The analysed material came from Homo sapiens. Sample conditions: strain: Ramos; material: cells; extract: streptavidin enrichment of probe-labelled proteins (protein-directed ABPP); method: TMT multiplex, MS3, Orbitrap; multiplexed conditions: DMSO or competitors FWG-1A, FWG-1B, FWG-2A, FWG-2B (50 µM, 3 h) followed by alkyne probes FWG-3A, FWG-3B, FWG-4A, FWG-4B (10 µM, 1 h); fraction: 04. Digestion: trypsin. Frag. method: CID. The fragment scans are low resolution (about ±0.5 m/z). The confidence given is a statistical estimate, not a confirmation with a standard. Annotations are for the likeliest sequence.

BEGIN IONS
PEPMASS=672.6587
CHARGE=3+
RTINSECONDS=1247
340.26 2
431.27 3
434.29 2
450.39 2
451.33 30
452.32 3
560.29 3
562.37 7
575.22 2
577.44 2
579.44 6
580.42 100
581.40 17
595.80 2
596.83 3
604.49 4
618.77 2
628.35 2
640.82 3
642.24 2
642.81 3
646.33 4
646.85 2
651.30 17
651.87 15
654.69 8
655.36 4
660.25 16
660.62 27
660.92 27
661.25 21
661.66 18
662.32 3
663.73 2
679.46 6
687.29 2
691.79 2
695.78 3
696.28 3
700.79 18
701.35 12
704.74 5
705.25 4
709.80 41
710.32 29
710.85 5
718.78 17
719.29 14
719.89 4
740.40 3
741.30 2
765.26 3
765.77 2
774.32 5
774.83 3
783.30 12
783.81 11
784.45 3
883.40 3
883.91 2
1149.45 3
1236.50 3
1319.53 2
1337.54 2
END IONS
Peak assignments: 340.26 -> y3(2+), 451.33 -> y1, 452.32 -> y1 iso1, 562.37 -> y2-18, 575.22 -> b10(2+), 580.42 -> y2, 581.40 -> y2 iso1, 646.33 -> y9(2+), 660.25 -> b12-18(2+), 661.25 -> y3-18 or b12-17(2+), 679.46 -> y3, 709.80 -> b13-18(2+), 718.78 -> b13(2+), 783.30 -> b14(2+), 883.40 -> y13(2+), 1149.45 -> b10, 1236.50 -> b11, 1337.54 -> b12
Possible peptides:
  SYSC[+57.0215]QVTHEGSTVEK[+304.2071] (near certain, 99%)
Mods: carbamidomethylation on C4 and a TMTpro tag on K15; Mass error: -2.4 ppm; Explained intensity: 49%; Bond coverage: 7 of 14; Neutral mass: 2014.954 Da; Order not fixed by the main ion series: S1-Y2, S3-V6, T7-G10